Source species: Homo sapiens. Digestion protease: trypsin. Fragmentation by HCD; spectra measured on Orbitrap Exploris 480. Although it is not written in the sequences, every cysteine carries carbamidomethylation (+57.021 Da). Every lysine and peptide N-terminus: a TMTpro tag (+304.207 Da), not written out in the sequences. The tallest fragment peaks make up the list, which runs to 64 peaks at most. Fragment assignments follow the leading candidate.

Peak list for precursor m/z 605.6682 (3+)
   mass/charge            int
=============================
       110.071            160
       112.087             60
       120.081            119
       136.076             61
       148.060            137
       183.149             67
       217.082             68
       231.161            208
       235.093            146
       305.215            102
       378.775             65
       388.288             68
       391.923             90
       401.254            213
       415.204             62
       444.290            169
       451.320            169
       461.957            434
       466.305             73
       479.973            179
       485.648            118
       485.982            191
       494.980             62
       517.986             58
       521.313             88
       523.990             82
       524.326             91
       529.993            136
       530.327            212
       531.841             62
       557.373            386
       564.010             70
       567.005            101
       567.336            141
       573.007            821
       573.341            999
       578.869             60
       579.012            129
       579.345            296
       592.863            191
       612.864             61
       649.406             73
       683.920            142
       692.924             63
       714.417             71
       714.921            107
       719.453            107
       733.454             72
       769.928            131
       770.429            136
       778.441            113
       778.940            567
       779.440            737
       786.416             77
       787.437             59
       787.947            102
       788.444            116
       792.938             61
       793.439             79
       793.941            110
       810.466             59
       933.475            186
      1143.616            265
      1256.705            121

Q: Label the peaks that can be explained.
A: {"y1 +E": 148.060, "y2 +S": 235.093, "b1^2+ +R": 231.161, "b5^2+": 466.305, "y2-18": 217.082, "y7-98": 786.416, "y8-98": 933.475, "y10-98": 1143.616, "y11-98": 1256.705, "b2-17": 557.373, "b7-17^2+": 592.863, "b8-17^2+": 649.406, "prec-98^3+": 573.007, "R-17 immonium": 112.087, "F immonium": 120.081, "intact tag": 305.215, "prec-98^3+ 13C": 573.341}

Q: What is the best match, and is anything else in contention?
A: RLPIFNRIS(ph)VSE
Assignment confidence: probable, 85%
Alternative assignments: RLPIFNRISVS(ph)E, unlikely, 15%
Too few site-determining ions to place the modification firmly.

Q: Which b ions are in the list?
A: b1 and b5.

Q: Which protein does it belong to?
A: mRNA decay activator protein ZFP36 (ZFP36, P26651), residues 315 to 326.

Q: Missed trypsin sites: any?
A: After R1 and R7; 2 in total.